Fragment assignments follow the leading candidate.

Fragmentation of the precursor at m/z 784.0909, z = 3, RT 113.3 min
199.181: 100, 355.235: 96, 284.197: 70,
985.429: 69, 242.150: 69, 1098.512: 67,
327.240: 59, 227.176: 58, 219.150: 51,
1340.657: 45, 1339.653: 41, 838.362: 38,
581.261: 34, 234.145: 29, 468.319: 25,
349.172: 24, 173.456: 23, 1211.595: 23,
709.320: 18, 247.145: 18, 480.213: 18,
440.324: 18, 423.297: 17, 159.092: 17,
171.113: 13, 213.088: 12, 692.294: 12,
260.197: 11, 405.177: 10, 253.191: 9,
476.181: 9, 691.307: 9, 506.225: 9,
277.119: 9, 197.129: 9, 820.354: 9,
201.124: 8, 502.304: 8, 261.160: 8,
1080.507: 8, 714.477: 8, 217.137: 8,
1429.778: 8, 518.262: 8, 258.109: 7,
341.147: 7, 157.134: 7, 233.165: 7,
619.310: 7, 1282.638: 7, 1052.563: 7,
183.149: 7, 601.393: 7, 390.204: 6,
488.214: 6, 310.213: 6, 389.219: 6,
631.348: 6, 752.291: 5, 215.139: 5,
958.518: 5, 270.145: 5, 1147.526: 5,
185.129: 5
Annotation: 260.197 (y2 +IK) | 601.393 (y5 +VEL) | 714.477 (y6 +L) | 1429.778 (y12) | 958.518 (y16 2+) | 1052.563 (y18 2+ +TS) | 247.145 (b2 +FV) | 219.150 (a2) | 159.092 (immonium W)
Best candidate: FVTSWATKEEDVDKLVELIK
P(correct): 90%
Modified residues: none | Molecular formula: C108H172N24O34 | Bond coverage: 6 of 19 | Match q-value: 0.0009 | Taxon: Fusobacterium nucleatum | Measured neutral mass: 2349.251 Da
Probable co-eluting peptide: ILGAILFEQTMDSK [z=2] - 227.176 (b2) | 234.145 (y2) | 284.197 (b3) | 349.172 (y3) | 355.235 (b4) | 468.319 (b5) | 480.213 (y4) | 581.261 (y5) | 709.320 (y6) | 838.362 (y7) | 985.429 (y8) | 1098.512 (y9) | 1211.595 (y10) | 1282.638 (y11) | 1339.653 (y12)

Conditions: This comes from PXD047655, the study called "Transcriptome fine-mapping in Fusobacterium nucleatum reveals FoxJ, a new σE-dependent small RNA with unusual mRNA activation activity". The origin of the sample is Fusobacterium nucleatum subsp. nucleatum ATCC 23726. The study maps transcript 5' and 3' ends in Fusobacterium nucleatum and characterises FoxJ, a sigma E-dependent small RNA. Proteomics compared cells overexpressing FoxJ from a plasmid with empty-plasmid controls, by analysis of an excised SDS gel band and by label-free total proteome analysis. Sample conditions: strain: ATCC 23726; material: cells; genome: NZ_CP028109.1. Proteolysis was carried out with trypsin. Tandem mass spectra were obtained on Orbitrap Fusion by means of HCD fragmentation.